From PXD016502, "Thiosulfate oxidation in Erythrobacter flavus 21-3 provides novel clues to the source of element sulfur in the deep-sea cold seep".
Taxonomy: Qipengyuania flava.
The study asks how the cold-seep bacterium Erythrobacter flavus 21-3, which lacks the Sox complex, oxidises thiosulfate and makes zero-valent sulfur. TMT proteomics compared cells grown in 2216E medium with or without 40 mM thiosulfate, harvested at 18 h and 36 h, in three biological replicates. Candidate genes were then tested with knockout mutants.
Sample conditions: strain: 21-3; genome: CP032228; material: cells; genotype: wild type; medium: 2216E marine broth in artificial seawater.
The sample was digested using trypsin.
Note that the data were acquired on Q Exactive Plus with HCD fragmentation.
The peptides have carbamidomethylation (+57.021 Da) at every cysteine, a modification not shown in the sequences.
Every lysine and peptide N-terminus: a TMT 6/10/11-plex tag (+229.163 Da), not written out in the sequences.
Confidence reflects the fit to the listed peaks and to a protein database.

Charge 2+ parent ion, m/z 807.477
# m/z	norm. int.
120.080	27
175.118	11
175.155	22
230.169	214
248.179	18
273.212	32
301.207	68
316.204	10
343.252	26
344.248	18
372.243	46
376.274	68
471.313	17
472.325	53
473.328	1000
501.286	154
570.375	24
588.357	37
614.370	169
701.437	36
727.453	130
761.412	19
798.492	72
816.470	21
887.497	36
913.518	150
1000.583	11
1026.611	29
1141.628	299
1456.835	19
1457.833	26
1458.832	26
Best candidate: AAELIADIDPK [confident, 99%]
Modified residues: only the fixed ones
Elemental formula: C67[13C]8H126N14[15N]2O22
Theoretical neutral mass: 1612.9442 Da
Share of listed intensity explained: 90%
Bonds covered: 10 of 10
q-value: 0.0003
Source protein: Hydantoinase/oxoprolinase family protein (D0Y83_08535, A0A5P6NBB1)
Residues: 166-176
Organism: Qipengyuania flava
Annotated peaks: 376.274 -> y1, 473.328 -> y2, 588.357 -> y3, 701.437 -> y4, 816.470 -> y5, 887.497 -> y6, 1000.583 -> y7, 301.207 -> b1, 372.243 -> b2, 501.286 -> b3, 614.370 -> b4, 727.453 -> b5, 798.492 -> b6, 913.518 -> b7, 1026.611 -> b8, 1141.628 -> b9, 273.212 -> a1, 344.248 -> a2, 230.169 -> intact tag